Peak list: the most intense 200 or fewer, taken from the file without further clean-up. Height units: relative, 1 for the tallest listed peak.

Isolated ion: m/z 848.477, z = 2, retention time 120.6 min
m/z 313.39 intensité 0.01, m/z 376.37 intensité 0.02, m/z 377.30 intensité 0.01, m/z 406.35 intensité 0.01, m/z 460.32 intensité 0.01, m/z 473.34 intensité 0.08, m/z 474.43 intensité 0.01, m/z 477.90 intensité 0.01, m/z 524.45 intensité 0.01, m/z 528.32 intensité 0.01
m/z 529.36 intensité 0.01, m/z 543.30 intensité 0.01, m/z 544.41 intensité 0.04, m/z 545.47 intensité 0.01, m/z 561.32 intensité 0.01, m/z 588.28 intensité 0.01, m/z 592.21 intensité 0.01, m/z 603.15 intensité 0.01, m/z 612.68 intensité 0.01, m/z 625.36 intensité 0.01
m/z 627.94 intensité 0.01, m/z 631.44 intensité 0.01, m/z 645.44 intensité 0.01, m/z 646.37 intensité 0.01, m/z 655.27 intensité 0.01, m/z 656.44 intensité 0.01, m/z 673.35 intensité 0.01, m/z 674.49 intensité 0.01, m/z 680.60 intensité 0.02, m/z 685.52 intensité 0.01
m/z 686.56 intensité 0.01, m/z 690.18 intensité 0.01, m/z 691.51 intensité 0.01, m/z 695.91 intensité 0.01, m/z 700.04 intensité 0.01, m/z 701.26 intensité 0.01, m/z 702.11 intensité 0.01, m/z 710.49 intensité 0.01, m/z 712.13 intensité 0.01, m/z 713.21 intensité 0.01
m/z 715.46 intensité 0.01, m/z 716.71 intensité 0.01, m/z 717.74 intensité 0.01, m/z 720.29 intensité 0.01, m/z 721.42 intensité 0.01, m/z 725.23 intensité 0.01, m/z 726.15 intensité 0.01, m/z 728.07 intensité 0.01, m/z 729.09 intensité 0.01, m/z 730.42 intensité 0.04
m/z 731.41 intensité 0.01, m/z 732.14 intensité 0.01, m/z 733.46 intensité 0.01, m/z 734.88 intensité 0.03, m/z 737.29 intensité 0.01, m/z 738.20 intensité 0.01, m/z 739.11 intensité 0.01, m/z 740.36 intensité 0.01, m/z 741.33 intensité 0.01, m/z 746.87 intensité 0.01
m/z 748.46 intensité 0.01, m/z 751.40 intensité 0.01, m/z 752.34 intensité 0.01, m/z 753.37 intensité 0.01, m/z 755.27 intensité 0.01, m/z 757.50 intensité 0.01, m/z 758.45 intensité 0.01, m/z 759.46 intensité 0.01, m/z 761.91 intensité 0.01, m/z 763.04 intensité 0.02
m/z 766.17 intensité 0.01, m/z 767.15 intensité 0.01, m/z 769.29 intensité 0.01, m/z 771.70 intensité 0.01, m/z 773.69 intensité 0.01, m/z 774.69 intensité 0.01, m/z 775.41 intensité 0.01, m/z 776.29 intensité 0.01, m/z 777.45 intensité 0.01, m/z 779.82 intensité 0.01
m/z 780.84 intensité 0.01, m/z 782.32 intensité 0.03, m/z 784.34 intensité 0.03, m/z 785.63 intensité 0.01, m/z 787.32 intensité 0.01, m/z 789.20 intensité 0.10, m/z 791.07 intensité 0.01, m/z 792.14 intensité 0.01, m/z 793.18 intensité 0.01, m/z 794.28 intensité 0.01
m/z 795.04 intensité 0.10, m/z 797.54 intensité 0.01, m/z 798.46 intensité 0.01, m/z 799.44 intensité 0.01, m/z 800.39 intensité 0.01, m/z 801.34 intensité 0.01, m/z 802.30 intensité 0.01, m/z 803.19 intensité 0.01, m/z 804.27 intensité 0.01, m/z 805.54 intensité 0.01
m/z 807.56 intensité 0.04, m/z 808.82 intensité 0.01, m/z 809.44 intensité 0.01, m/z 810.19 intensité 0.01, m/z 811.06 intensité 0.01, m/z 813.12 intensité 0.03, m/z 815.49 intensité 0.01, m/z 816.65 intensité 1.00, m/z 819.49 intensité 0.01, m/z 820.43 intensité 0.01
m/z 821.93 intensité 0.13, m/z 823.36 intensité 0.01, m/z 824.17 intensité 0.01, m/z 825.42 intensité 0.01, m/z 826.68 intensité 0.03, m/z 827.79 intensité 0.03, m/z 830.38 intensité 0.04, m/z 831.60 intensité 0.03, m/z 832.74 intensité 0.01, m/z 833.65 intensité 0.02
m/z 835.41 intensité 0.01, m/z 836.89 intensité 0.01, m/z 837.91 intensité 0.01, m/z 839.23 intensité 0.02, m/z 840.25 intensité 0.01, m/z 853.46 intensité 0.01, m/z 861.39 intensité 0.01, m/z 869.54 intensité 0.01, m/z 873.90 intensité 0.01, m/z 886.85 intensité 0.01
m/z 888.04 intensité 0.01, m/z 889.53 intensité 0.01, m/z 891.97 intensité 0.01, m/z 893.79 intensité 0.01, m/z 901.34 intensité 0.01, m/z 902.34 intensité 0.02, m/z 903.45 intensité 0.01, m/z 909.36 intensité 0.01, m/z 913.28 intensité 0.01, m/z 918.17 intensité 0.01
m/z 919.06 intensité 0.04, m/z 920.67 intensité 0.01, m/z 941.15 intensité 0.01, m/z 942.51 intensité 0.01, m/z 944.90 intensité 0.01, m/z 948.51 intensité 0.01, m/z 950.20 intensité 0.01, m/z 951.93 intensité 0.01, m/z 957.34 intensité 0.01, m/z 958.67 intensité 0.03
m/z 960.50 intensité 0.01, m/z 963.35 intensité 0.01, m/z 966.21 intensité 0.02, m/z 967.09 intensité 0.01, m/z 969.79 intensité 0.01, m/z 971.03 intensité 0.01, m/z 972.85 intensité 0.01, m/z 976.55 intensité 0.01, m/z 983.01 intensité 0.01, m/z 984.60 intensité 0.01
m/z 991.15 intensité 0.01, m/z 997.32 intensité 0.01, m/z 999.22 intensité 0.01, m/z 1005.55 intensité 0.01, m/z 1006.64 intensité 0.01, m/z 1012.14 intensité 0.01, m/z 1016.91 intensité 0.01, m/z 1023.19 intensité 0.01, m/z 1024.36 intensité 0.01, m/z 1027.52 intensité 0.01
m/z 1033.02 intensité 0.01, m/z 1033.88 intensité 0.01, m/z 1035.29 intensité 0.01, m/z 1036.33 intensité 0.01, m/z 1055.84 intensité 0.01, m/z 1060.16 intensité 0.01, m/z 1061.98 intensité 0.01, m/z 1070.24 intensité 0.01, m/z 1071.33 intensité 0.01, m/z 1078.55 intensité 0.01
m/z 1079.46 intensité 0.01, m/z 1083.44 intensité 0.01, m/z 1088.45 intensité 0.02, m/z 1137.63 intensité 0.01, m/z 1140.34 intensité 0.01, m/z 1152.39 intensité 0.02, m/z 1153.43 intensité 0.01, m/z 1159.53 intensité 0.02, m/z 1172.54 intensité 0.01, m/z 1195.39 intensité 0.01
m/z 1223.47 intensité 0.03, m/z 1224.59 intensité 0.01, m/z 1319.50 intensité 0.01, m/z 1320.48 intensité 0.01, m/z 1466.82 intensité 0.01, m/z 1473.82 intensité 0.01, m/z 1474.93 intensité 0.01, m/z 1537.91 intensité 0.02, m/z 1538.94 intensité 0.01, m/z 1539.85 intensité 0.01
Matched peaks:
- y1 +K[TMT6plex], 376.37
- y2 +P, 473.34
- y3 +A, 544.41
- y5 +GE, 730.42
- y7 +DI, 958.67
- b8, 1152.39
- b9 +A, 1223.47
- y6-NH3, 826.68
- y1 iso1, 377.30
- y2 iso1, 474.43
- y3 iso1, 545.47
- y5 iso1, 731.41
- b8 iso1, 1153.43
- b9 iso1, 1224.59
Candidate sequences: {"[TMT6plex]-M[Oxidation]FTIDIGEAPK[TMT6plex]": "90%"}
Modified residues: a TMT 6/10/11-plex tag on the N-terminus, oxidation on M1 and a TMT 6/10/11-plex tag on K11; Theoretical neutral mass: 1694.9319 Da; Intensity explained: 11%; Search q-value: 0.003; Source protein: Transmembrane emp24 domain-containing protein 2 (TMED2, Q15363); Location: 107-117; Precursor neutral mass: 1694.939 Da; Peptide ends: one end was not made by the enzyme; Order taken from the database: M1-I4, D5-I6, G7-E8

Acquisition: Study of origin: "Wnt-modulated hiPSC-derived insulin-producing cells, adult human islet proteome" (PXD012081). Species: Homo sapiens. Recorded for this sample: run type: fraction series; material: hiPSC-derived pancreatic endocrine cells and adult pancreatic islets (mixed in TMT pool); extract: basic pH reversed-phase peptide fraction. The digestion used trypsin. Recorded with CID fragmentation (instrument: Orbitrap Fusion). Fragments were measured at unit resolution, so match them within 0.5 m/z.